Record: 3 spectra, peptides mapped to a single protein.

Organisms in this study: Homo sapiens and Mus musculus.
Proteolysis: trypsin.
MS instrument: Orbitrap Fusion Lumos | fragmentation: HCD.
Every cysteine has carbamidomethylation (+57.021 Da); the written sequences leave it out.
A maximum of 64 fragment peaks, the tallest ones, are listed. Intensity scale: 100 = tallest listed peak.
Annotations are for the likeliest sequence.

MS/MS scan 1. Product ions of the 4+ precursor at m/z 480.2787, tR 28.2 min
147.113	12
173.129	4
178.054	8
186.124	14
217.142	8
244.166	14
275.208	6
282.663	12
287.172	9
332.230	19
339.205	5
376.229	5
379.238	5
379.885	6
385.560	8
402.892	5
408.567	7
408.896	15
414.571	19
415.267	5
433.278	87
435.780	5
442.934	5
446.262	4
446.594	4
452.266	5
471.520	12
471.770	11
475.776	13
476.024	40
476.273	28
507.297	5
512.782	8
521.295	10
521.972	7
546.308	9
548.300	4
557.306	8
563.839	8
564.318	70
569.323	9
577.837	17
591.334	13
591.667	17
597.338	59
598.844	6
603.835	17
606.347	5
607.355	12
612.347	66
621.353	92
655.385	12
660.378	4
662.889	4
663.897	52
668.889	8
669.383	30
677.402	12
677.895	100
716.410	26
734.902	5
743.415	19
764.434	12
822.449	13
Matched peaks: [(147.113, "y1+"), (186.124, "int GK"), (217.142, "y4++"), (275.208, "y2+"), (282.663, "y5++"), (287.172, "int TGK"), (332.230, "y3+"), (339.205, "y6++"), (385.560, "b10+++"), (414.571, "b11+++"), (415.267, "y4-H2O+"), (433.278, "y4+"), (452.266, "b12+++"), (475.776, "parent-H2O++++"), (476.024, "parent-NH3++++"), (476.273, "parent-NH3++++ iso1"), (512.782, "b9-NH3++"), (521.295, "b9++"), (521.972, "y14+++"), (546.308, "y5-H2O+"), (564.318, "y5+"), (569.323, "b10-NH3++"), (577.837, "b10++"), (591.334, "b16+++"), (591.667, "b16+++ iso1"), (597.338, "y16+++"), (612.347, "b11-H2O++"), (621.353, "b11++"), (660.378, "y6-NH3+"), (668.889, "b12-H2O++"), (669.383, "b12-NH3++"), (677.402, "y6+"), (677.895, "b12++"), (734.902, "b13-NH3++"), (743.415, "b13++"), (764.434, "y7+"), (822.449, "b15++")]
Peptide call: KPESRRSSLLSLMTGKK
Match confidence: almost certain

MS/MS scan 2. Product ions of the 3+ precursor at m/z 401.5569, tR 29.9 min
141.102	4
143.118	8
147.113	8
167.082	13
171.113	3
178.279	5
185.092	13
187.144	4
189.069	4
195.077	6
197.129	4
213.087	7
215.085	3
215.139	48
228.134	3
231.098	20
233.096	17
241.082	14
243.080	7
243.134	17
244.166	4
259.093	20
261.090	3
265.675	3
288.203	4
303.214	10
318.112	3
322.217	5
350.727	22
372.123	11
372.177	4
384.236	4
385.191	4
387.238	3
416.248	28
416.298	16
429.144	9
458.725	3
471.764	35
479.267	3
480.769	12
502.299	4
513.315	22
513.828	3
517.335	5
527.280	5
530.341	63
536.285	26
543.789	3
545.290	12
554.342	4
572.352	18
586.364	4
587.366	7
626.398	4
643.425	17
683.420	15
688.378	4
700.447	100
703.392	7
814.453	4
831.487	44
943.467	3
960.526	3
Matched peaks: [(143.118, "int GL-CO"), (147.113, "y1+"), (171.113, "int GL"), (189.069, "int MG"), (215.139, "a2+"), (228.134, "int LN"), (231.098, "int EE-CO"), (233.096, "int EM-CO"), (241.082, "int EE-H2O"), (243.080, "int EM-H2O"), (243.134, "b2+"), (259.093, "int EE"), (261.090, "int EM"), (265.675, "y4++"), (303.214, "y2+"), (318.112, "int EMG"), (322.217, "y5++"), (350.727, "y6++"), (372.177, "b3+"), (384.236, "int NLR"), (416.248, "y7++"), (416.298, "y3+"), (471.764, "y8-H2O++"), (480.769, "y8++"), (513.315, "y4-NH3+"), (530.341, "y4+"), (536.285, "y9-H2O++"), (545.290, "y9++"), (626.398, "y5-NH3+"), (643.425, "y5+"), (683.420, "y6-NH3+"), (700.447, "y6+"), (831.487, "y7+"), (960.526, "y8+")]
Peptide call: LEEMGLNLRK
Match confidence: almost certain

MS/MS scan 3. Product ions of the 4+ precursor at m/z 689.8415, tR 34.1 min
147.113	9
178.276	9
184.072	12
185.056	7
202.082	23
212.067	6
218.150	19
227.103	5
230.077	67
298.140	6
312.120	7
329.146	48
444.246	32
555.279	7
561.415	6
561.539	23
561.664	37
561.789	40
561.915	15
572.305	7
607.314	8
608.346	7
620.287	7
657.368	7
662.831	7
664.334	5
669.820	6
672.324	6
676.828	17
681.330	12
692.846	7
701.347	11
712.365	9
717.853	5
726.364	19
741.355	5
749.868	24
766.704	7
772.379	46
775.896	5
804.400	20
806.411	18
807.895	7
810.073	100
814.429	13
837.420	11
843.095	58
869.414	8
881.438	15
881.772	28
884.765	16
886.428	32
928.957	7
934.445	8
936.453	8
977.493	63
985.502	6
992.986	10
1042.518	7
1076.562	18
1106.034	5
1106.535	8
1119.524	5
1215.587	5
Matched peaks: [(147.113, "y1+"), (202.082, "a2+"), (212.067, "b2-H2O+"), (218.150, "y2+"), (227.103, "int PE"), (230.077, "b2+"), (298.140, "int PEA"), (312.120, "b3-NH3+"), (329.146, "b3+"), (444.246, "y4+"), (555.279, "y5-NH3+"), (572.305, "y5+"), (607.314, "y10++"), (664.334, "y11++"), (692.846, "y12++"), (701.347, "y6+"), (741.355, "y13-NH3++"), (749.868, "y13++"), (806.411, "y14++"), (810.073, "y21+++"), (814.429, "y7+"), (843.095, "y22+++"), (869.414, "b8-NH3+"), (881.438, "y23+++"), (881.772, "y23+++ iso1"), (977.493, "y8+"), (985.502, "b9+"), (992.986, "y17++"), (1076.562, "y9+"), (1106.034, "y19-NH3++"), (1106.535, "y19-NH3++ iso1")]
Peptide call: NDVLSRSNVCINGNHVYLEQPEAK
Match confidence: almost certain

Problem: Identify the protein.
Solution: Rab11 family-interacting protein 1 (RAB11FIP1, Q6WKZ4, Homo sapiens).

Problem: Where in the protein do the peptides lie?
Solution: NDVLSRSNVCINGNHVYLEQPEAK (309-332), KPESRRSSLLSLMTGKK (428-444), LEEMGLNLRK (791-800).

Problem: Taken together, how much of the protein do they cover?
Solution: 51/1283 residues (4%).